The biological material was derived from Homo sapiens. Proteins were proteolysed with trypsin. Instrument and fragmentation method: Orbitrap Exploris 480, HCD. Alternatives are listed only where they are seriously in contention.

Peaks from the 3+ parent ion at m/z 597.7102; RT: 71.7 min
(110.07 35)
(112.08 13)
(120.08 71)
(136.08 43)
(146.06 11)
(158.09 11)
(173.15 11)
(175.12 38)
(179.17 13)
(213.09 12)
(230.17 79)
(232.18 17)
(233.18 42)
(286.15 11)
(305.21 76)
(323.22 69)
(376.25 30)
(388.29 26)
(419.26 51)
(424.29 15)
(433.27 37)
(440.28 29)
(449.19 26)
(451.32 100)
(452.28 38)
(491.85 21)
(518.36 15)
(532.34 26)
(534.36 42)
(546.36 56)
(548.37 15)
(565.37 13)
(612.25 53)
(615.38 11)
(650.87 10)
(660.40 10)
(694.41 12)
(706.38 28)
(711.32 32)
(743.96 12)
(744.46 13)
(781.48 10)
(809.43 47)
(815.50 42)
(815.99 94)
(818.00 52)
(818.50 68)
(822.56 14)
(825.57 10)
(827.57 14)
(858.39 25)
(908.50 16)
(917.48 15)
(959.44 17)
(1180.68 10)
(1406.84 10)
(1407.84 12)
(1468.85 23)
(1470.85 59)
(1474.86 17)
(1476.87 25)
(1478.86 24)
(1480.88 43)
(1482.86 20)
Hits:
1. [+304.2071]-FLEDVK[+304.2071]K[+304.2071]: 98%
Modified residues: a TMTpro tag on the N-terminus, a TMTpro tag on K6 and a TMTpro tag on K7
Monoisotopic mass: 1790.1124 Da
Precursor error: -2.0 ppm
Cleavages seen: 6 of 6
Protein match: Alpha-1-antitrypsin (SERPINA1, P01009)
Residues: 154-160
Residues the ladder does not order: none
Peaks accounted for:
(110.07 35) [n/a]
(112.08 13) [n/a]
(120.08 71) [immonium F]
(136.08 43) [n/a]
(146.06 11) [n/a]
(158.09 11) [n/a]
(173.15 11) [n/a]
(175.12 38) [n/a]
(179.17 13) [n/a]
(213.09 12) [n/a]
(230.17 79) [n/a]
(232.18 17) [n/a]
(233.18 42) [n/a]
(286.15 11) [n/a]
(305.21 76) [tag ion]
(323.22 69) [n/a]
(376.25 30) [n/a]
(388.29 26) [n/a]
(419.26 51) [n/a]
(424.29 15) [a1]
(433.27 37) [n/a]
(440.28 29) [n/a]
(449.19 26) [n/a]
(451.32 100) [y1]
(452.28 38) [b1]
(491.85 21) [y3(2+)]
(518.36 15) [n/a]
(532.34 26) [n/a]
(534.36 42) [n/a]
(546.36 56) [n/a]
(548.37 15) [n/a]
(565.37 13) [b2]
(612.25 53) [n/a]
(615.38 11) [n/a]
(650.87 10) [n/a]
(660.40 10) [n/a]
(694.41 12) [b3]
(706.38 28) [n/a]
(711.32 32) [n/a]
(743.96 12) [n/a]
(744.46 13) [n/a]
(781.48 10) [n/a]
(809.43 47) [b4]
(815.50 42) [n/a]
(815.99 94) [n/a]
(818.00 52) [n/a]
(818.50 68) [n/a]
(822.56 14) [n/a]
(825.57 10) [n/a]
(827.57 14) [n/a]
(858.39 25) [n/a]
(908.50 16) [b5]
(917.48 15) [n/a]
(959.44 17) [n/a]
(1180.68 10) [n/a]
(1406.84 10) [n/a]
(1407.84 12) [n/a]
(1468.85 23) [n/a]
(1470.85 59) [n/a]
(1474.86 17) [n/a]
(1476.87 25) [n/a]
(1478.86 24) [n/a]
(1480.88 43) [n/a]
(1482.86 20) [n/a]